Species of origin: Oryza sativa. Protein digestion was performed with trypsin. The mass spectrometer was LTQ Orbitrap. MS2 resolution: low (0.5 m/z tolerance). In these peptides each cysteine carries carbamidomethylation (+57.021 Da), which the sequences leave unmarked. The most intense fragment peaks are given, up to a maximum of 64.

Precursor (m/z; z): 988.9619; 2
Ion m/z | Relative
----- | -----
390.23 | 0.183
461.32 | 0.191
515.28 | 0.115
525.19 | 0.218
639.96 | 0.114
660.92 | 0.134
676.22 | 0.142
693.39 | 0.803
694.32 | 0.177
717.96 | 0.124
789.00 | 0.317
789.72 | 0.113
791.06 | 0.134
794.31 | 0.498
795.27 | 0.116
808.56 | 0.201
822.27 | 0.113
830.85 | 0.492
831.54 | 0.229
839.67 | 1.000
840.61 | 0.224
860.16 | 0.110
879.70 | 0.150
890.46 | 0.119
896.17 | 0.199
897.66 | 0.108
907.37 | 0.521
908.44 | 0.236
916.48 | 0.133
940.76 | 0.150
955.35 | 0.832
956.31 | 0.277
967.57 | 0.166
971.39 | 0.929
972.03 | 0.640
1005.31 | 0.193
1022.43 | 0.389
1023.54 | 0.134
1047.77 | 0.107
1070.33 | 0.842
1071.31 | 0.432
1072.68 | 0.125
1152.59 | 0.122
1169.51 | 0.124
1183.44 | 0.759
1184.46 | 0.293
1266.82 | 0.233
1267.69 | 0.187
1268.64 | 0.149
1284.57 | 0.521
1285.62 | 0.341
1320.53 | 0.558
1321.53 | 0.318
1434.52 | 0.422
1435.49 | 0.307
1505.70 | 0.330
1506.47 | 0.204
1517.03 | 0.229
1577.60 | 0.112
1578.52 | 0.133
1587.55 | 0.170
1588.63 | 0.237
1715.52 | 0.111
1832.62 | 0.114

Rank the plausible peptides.
WLTAANHIDFDTMAGADK (confident, 99%)

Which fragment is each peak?
- y16^2+, 839.67
- y10, 1070.33
- y9, 955.35
- y7 or b12^2+, 693.39
- y11, 1183.44
- y12, 1320.53
- b8, 907.37
- b11, 1284.57
- b7, 794.31
- y10 isotope, 1071.31
- y13, 1434.52
- b9, 1022.43
- b11 isotope, 1285.62
- y14, 1505.70
- y12 isotope, 1321.53
- y15^2+, 789.00
- y13 isotope, 1435.49
- y11 isotope, 1184.46
- y9 isotope, 956.31
- b8 isotope, 908.44
- b5-H2O, 525.19
- y17^2+, 896.17
- b9-NH3, 1005.31
- y5, 461.32
- y4, 390.23
- b14, 1587.55
- y7-NH3, 676.22
- y12^2+, 660.92
- b9 isotope, 1023.54
- y13^2+, 717.96
- b10, 1169.51
- b8-NH3, 890.46
- b7 isotope, 795.27
- a5, 515.28